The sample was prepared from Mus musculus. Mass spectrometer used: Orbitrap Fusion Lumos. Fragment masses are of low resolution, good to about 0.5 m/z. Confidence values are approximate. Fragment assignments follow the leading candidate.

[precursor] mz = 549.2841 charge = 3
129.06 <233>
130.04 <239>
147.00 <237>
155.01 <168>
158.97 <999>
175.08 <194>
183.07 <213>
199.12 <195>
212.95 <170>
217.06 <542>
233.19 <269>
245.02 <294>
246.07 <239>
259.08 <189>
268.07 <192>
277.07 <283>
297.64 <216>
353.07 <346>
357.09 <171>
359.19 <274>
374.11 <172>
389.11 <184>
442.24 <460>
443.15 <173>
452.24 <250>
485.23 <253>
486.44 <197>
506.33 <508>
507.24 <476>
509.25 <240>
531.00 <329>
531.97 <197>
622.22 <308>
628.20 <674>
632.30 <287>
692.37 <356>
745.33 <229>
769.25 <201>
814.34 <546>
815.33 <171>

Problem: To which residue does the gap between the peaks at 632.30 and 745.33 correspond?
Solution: With a residue mass of 113.08, leucine or isoleucine (L/I) matches the gap of 113.03.

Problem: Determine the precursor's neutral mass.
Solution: (m/z − 1.00728) × 3 = 1644.830 Da.

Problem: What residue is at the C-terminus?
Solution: That is lysine (K).

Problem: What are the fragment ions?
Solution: 129.06 = y1-H2O; 130.04 = y1-NH3; 147.00 = y1; 217.06 = a2; 245.02 = b2; 259.08 = y2-NH3 or y4^2; 374.11 = b3; 389.11 = y3; 442.24 = b8-H2O^2; 632.30 = y5; 745.33 = y6

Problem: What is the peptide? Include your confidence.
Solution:
1. DEEM[Oxidation]IGPILDKLEK - 0.99